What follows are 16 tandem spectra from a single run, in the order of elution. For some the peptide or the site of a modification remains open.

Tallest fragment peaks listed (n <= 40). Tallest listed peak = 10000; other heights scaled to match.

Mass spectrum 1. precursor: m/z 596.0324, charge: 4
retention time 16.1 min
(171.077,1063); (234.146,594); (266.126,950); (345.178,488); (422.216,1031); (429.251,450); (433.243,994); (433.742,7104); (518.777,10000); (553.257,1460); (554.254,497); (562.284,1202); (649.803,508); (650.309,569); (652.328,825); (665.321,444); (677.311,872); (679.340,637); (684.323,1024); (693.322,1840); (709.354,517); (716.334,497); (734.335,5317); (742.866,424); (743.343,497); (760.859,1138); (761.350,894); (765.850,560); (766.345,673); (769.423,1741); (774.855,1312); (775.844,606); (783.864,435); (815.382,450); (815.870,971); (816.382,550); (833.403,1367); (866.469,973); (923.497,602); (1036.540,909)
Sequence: no reliable match

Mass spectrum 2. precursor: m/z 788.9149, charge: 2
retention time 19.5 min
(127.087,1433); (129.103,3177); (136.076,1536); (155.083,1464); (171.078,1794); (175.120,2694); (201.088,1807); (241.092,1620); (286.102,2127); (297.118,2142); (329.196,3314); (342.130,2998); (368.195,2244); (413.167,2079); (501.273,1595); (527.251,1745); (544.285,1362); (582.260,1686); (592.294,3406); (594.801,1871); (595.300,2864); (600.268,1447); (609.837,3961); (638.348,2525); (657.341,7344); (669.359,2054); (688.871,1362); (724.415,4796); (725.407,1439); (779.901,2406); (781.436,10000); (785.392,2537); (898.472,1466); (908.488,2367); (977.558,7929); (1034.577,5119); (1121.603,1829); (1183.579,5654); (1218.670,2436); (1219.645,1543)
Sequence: GE[Methyl]TGPSGPVGPAGAVGPR
How sure: 90%
PTMs: methylation on E2 | Elemental formula: C67H109N21O23 | Matched intensity: 50% | Cleavages seen: 10 of 17 | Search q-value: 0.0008 | Protein's organism: Homo sapiens
What each peak is: 127.087 internal GP-28 | 155.083 internal GP | 175.120 y(1) | 201.088 b(2) | 329.196 y(3) | 582.260 b(7)-18 | 600.268 b(7) | 609.837 y(14)^2 | 638.348 y(15)^2 | 688.871 y(16)^2 | 724.415 y(8) | 779.901 precursor-18^2 | 781.436 y(9) | 977.558 y(11) | 1034.577 y(12) | 1121.603 y(13) | 1218.670 y(14)

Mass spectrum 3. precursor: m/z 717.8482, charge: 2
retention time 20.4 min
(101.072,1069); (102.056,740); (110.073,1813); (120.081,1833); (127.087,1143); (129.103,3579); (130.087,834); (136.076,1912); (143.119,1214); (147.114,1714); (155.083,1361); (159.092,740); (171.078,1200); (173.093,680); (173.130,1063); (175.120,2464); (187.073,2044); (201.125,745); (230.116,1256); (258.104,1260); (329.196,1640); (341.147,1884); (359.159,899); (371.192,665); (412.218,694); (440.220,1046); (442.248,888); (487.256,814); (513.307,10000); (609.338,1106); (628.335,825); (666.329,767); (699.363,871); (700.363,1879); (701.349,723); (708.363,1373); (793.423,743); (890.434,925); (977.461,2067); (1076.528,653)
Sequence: none found

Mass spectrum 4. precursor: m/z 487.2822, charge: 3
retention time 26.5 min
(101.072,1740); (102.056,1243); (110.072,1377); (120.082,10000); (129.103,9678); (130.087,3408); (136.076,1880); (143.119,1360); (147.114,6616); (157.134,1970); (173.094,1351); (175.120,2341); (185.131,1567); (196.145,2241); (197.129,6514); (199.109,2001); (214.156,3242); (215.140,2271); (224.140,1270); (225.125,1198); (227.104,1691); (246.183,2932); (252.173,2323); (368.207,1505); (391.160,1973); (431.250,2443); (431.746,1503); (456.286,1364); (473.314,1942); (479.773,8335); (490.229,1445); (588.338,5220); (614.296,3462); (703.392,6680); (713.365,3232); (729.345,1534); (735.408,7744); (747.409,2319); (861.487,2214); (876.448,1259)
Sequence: EITALAPSTM[Carbamidomethyl]KIK
How sure: 30%
Close rivals: EITALAPSTMK[Carbamidomethyl]IK (5%); another sequence or form (65%)
The fragments leave the site open.
What each peak is under the best match: 102.056 a(1) | 129.103 y(1)-18 | 130.087 y(1)-17 | 147.114 y(1) | 215.140 a(2) | 225.125 b(2)-18 | 431.250 y(7)^2 | 747.409 y(6)-17 | 861.487 y(7)

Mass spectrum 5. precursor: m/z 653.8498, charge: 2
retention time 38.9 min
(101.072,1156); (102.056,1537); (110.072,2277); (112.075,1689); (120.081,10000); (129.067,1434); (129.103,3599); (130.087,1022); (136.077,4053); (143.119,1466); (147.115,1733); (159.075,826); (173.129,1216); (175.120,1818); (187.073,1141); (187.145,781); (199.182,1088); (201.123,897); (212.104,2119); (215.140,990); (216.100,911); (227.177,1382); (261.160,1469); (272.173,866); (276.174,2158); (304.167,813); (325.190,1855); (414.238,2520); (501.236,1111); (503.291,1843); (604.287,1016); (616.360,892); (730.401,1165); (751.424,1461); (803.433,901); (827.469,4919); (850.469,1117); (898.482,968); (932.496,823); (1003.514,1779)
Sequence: unknown

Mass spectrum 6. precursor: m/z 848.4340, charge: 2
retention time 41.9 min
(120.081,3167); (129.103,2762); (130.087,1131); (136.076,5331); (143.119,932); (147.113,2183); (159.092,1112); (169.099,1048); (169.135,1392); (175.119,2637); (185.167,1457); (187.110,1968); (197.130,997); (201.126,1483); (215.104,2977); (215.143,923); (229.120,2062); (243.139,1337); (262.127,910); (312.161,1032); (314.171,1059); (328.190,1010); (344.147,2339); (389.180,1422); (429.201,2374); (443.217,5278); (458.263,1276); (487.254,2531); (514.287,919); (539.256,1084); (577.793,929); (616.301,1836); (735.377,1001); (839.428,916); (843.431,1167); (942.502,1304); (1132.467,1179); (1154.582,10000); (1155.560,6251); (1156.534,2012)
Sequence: no confident match

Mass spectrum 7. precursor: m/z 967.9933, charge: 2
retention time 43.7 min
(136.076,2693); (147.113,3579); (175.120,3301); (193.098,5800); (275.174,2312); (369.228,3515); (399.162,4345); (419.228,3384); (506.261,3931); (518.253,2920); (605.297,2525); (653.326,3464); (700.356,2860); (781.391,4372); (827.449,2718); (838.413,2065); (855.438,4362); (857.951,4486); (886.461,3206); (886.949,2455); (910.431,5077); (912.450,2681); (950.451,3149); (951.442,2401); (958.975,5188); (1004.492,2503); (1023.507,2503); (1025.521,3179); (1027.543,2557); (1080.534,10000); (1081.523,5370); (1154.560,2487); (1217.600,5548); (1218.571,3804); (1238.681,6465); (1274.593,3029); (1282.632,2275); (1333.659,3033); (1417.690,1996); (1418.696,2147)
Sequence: [Carbamidomethyl]-YPSLSLHGIEGAFSGSGAK
How sure: 70%
Close rivals: another sequence or form (30%)
What each peak is: 136.076 immonium Y | 147.113 y(1) | 193.098 a(1) | 275.174 y(3) | 419.228 y(5) | 506.261 y(6) | 518.253 b(4) | 605.297 b(5) | 653.326 y(7) | 700.356 b(6)-18 | 781.391 y(9) | 827.449 a(7) | 855.438 b(7) | 857.951 y(18)^2 | 910.431 y(10) | 912.450 b(8) | 958.975 precursor-18^2 | 1023.507 y(11) | 1025.521 b(9) | 1080.534 y(12) | 1217.600 y(13) | 1282.632 b(12) | 1417.690 y(15) | 1418.696 y(15) M+1

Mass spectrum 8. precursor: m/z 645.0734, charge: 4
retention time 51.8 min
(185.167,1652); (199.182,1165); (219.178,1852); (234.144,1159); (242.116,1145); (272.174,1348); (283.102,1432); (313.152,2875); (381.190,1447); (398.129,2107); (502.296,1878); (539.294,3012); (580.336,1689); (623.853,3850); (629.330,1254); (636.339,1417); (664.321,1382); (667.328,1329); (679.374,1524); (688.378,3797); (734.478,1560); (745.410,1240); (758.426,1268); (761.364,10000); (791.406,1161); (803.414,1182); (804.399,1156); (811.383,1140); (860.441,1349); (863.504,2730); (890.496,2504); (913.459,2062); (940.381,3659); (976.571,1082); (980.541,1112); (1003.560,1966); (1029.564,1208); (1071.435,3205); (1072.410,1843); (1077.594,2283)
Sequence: EGNDLYHEMIESGVINLK[Methyl]DATSK
How sure: 30%
Close rivals: EGNDLYHEMIESGVINLKD[Methyl]ATSK (10%); another sequence or form (60%)
The fragments leave the site open.
What each peak is under the best match: 234.144 y(2) | 283.102 b(3)-18 | 398.129 b(4)-18 | 502.296 y(9)^2 | 580.336 y(11)^2 | 623.853 y(12)^2 | 629.330 y(17)^3 | 679.374 y(13)-18^2 | 688.378 y(13)^2 | 758.426 y(7)-18 | 890.496 y(8) | 940.381 b(8)-18 | 1003.560 y(9) | 1071.435 b(9)-18 | 1072.410 b(9)-17

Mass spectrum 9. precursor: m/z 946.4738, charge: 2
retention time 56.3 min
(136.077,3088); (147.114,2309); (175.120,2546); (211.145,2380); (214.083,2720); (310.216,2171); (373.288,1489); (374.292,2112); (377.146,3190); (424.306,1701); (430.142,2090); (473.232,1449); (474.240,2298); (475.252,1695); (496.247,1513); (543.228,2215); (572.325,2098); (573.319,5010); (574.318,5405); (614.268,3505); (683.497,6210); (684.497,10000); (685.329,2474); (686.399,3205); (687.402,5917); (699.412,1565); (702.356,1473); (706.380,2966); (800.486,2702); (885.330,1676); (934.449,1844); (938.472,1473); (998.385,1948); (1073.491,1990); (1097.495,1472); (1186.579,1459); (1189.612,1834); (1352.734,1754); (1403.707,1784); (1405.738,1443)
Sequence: unknown

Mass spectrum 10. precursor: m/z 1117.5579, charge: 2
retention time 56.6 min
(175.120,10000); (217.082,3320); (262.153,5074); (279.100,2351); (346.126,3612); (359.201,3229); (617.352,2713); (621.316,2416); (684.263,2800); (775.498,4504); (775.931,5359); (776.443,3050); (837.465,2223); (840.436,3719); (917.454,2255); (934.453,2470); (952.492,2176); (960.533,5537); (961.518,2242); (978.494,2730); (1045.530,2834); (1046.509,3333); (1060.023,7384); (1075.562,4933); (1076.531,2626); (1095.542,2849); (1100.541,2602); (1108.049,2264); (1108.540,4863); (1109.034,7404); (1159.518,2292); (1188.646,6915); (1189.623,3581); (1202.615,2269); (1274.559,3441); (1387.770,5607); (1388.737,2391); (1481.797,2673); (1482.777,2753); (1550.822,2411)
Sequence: DYFEEYGK[Methyl]IDTIEIITDR
How sure: 90%
PTMs: methylation on K8 | Elemental formula: C101H152N22O35 | Matched intensity: 57% | Cleavages seen: 10 of 17 | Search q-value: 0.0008 | Protein's organism: Homo sapiens
What each peak is: 175.120 y(1) | 217.082 internal DT | 279.100 b(2) | 617.352 y(5) | 684.263 b(5) | 775.931 y(13)^2 | 840.436 y(14)^2 | 960.533 y(8) | 978.494 y(16)^2 | 1060.023 y(17)^2 | 1075.562 y(9) | 1108.540 precursor-18^2 | 1109.034 precursor-17^2 | 1159.518 b(9) | 1188.646 y(10) | 1274.559 b(10) | 1387.770 y(12) | 1550.822 y(13)

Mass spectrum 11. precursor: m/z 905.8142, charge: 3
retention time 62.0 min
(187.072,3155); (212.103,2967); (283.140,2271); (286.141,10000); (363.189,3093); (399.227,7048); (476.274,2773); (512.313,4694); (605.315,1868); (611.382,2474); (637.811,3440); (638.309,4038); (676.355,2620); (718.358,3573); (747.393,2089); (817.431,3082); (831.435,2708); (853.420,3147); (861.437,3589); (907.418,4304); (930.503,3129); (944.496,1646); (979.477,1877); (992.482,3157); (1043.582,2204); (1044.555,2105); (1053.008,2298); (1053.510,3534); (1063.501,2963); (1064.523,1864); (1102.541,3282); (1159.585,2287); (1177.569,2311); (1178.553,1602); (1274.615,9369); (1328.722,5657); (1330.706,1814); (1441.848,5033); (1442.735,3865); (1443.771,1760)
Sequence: DAVLLVFANK[Methyl]QDLPNAMNAAEITDK
How sure: 65%
Close rivals: DAVLLVFANKQD[Methyl]LPNAMNAAEITDK (20%); another sequence or form (15%)
The fragments leave the site open.
What each peak is under the best match: 187.072 b(2) | 212.103 internal PN | 283.140 internal PNA | 286.141 b(3) | 363.189 y(3) | 399.227 b(4) | 476.274 y(4) | 512.313 b(5) | 605.315 y(5) | 611.382 b(6) | 637.811 y(12)^2 | 638.309 y(12)^2 M+1 | 676.355 y(6) | 747.393 y(7) | 861.437 y(8) | 979.477 y(18)^2 | 992.482 y(9) | 1053.008 y(19)^2 | 1053.510 y(19)^2 M+1 | 1063.501 y(10) | 1102.541 y(20)^2 | 1177.569 y(11) | 1274.615 y(12) | 1328.722 b(12)

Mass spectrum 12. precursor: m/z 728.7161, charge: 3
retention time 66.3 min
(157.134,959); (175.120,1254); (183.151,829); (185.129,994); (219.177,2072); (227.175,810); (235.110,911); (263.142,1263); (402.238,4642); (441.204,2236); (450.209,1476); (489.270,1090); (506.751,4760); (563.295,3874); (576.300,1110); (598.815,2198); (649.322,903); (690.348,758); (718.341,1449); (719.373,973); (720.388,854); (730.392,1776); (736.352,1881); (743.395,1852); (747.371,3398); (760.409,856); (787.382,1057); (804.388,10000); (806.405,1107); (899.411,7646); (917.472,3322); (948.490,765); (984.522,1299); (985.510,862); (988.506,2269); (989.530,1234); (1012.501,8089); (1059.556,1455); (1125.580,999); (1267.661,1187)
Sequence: [Formyl]-MRYVASYLLAALGGNSSPSAK
How sure: 75%
Close rivals: another sequence or form (25%)
What each peak is: 157.134 internal LA-28 | 185.129 internal LA | 227.175 internal LL | 263.142 internal YV | 402.238 y(4) | 441.204 b(7)-18^2 | 450.209 b(7)^2 | 489.270 y(5) | 506.751 b(8)^2 | 563.295 b(9)^2 | 576.300 y(6) | 598.815 b(10)^2 | 649.322 b(5) | 690.348 y(7) | 718.341 b(6)-18 | 719.373 b(13)^2 | 736.352 b(6) | 747.371 y(8) | 804.388 y(9) | 899.411 b(7) | 917.472 y(10) | 988.506 y(11) | 1012.501 b(8) | 1059.556 y(12) | 1125.580 b(9) | 1267.661 b(11)

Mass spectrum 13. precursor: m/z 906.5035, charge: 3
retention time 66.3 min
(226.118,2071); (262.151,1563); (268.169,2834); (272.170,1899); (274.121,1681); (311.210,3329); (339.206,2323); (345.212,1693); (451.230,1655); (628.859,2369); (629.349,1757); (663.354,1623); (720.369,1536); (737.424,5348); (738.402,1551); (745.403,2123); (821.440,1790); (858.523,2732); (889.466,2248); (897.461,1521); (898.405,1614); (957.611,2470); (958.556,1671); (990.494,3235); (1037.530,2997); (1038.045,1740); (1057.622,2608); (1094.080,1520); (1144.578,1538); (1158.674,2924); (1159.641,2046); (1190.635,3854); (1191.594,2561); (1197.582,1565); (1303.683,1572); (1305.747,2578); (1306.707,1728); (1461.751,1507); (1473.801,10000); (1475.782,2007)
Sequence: K[Methyl]FGGIDILVNNASAISLTNTLDTPTK
How sure: 30%
Close rivals: KFGGID[Methyl]ILVNNASAISLTNTLDTPTK (5%); another sequence or form (65%)
The fragments leave the site open.
What each peak is under the best match: 272.170 b(2)-18 | 345.212 y(3) | 628.859 b(12)^2 | 663.354 b(13)-18^2 | 858.523 b(8) | 889.466 y(8) | 990.494 y(9) | 1190.635 y(11) | 1461.751 y(14)

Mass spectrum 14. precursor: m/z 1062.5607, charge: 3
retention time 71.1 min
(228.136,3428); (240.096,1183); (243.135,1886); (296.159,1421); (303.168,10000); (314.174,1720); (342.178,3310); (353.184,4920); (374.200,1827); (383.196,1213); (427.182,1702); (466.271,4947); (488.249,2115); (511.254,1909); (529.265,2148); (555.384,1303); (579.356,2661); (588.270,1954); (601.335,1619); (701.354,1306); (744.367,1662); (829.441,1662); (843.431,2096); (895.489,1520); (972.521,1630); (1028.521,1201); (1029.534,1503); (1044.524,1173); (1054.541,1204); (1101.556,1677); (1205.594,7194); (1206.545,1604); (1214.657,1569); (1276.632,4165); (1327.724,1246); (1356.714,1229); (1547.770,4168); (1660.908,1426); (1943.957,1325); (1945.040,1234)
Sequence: ELASQPDVDGFLVGGASLKPEFVDIINAK[Formyl]Q
How sure: 40%
Close rivals: another sequence or form (60%)
What each peak is: 243.135 b(2) | 296.159 b(3)-18 | 303.168 y(2) | 314.174 b(3) | 342.178 internal NAK[Formyl] | 374.200 y(3) | 383.196 b(4)-18 | 427.182 internal PDVD | 488.249 y(4) | 511.254 b(5)-18 | 529.265 b(5) | 588.270 internal PEFVD | 601.335 y(5) | 701.354 internal PEFVDI | 829.441 y(7) | 1214.657 y(23)-17^2

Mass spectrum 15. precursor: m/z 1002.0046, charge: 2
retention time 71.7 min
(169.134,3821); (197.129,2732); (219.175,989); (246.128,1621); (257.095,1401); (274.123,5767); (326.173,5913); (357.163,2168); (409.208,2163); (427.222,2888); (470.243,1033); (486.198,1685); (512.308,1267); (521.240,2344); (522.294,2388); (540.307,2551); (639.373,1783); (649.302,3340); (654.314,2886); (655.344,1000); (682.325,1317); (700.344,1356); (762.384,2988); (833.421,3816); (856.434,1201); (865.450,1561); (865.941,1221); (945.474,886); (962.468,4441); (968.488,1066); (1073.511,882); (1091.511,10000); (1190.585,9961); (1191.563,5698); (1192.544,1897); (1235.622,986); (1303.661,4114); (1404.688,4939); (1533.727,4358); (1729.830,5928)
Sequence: IC[Carbamidomethyl]PVETLVEEAIQC[Carbamidomethyl]AE[Methyl]K
How sure: 70%
Close rivals: IC[Carbamidomethyl]PVETLVEEAIQC[Carbamidomethyl]AEK[Methyl] (20%)
The fragments leave the site open.
Protein's organism: Homo sapiens
What each peak is under the best match: 169.134 internal PV-28 | 197.129 internal PV | 246.128 a(2) | 274.123 b(2) | 326.173 internal PVE | 357.163 internal C[Carbamidomethyl]PV | 427.222 internal PVET | 470.243 b(4) | 521.240 y(4) | 540.307 internal PVETL | 639.373 internal PVETLV | 649.302 y(5) | 682.325 b(6)-18 | 700.344 b(6) | 762.384 y(6) | 833.421 y(7) | 856.434 y(15)-18^2 | 865.450 y(15)^2 | 962.468 y(8) | 1073.511 y(9)-18 | 1091.511 y(9) | 1190.585 y(10) | 1303.661 y(11) | 1404.688 y(12) | 1533.727 y(13)

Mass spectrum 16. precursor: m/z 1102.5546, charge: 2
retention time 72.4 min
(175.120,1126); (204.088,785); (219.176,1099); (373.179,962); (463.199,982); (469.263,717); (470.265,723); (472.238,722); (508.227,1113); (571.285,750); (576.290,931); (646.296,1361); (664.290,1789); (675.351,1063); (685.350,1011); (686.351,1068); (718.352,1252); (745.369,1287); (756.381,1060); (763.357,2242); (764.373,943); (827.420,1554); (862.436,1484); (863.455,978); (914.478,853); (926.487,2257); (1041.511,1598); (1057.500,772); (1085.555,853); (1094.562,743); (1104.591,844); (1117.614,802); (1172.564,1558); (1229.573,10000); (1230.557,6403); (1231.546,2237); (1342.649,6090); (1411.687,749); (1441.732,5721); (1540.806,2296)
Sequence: AGYTDK[Formyl]VVIGMDVAASEFFR
How sure: 50%
Close rivals: [Formyl]-AGYTDKVVIGMDVAASEFFR (40%)
The fragments leave the site open.
Protein's organism: Homo sapiens
What each peak is under the best match: 175.120 y(1) | 373.179 internal TDK[Formyl] | 469.263 y(3) | 470.265 internal DK[Formyl]VV | 646.296 b(6)-18 | 664.290 b(6) | 685.350 y(5) | 745.369 b(7)-18 | 756.381 y(6) | 763.357 b(7) | 827.420 y(7) | 862.436 b(8) | 926.487 y(8) | 1041.511 y(9) | 1172.564 y(10) | 1229.573 y(11) | 1342.649 y(12) | 1441.732 y(13) | 1540.806 y(14)

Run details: In terms of species, the sample is from Homo sapiens. Experimental condition: material: kidney biopsy, formalin-fixed paraffin-embedded; clinical group: focal segmental glomerulosclerosis (children). Digestion protease: trypsin. Fragmentation by HCD; spectra measured on Q Exactive HF.